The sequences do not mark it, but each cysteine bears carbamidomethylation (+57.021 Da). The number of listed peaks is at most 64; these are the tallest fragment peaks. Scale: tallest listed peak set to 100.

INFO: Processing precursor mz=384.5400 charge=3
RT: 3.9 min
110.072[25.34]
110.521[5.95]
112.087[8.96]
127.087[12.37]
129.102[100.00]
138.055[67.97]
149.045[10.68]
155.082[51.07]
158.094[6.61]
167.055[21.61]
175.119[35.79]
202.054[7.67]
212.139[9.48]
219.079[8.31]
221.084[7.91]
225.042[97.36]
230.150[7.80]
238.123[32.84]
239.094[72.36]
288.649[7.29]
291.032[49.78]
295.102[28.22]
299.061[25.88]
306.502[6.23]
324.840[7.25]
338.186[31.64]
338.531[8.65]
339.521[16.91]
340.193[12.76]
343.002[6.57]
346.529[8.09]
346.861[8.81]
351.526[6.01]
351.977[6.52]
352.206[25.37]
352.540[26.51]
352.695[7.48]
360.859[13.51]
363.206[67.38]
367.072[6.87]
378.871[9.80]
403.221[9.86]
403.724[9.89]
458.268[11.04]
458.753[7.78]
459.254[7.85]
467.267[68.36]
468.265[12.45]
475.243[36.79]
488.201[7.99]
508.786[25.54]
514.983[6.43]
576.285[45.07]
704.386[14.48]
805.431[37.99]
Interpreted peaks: imm(H) = 110.07 | imm(R-17) = 112.09 | b_2-64 = 155.08 | y_1-17 = 158.09 | y_1 = 175.12 | b_2 = 219.08 | y_3^2 = 238.12 | y_4^2 = 288.65 | y_2 = 338.19 | y_5^2 = 352.70 | y_8^3 = 360.86 | precursor-64^3 = 363.21 | y_6^2 = 403.22 | y_6^2 isotope = 403.72 | y_7-18^2 = 458.27 | y_7-17^2 = 458.75 | y_7-17^2 isotope = 459.25 | y_7^2 = 467.27 | y_3 = 475.24 | y_4 = 576.29 | y_5 = 704.39 | y_6 = 805.43
Sequence: AM(ox)KTKTHYR
Confidence: near certain
Mods: oxidation on M2; Mass error: +5.6 ppm; Intensity explained: 43%; Protein: MHC class I polypeptide-related sequence B (MICB, Q29980); Position in protein: 173-181; Neutral mass: 1150.598 Da; Residues whose order the peaks leave open: none

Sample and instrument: In terms of species, the sample is from Homo sapiens. Conditions of this sample: strain: HCC1143; material: cells; extract: HLA class I bound peptides (immunoprecipitation); method: Q Exactive. The experiment used HCD for fragmentation.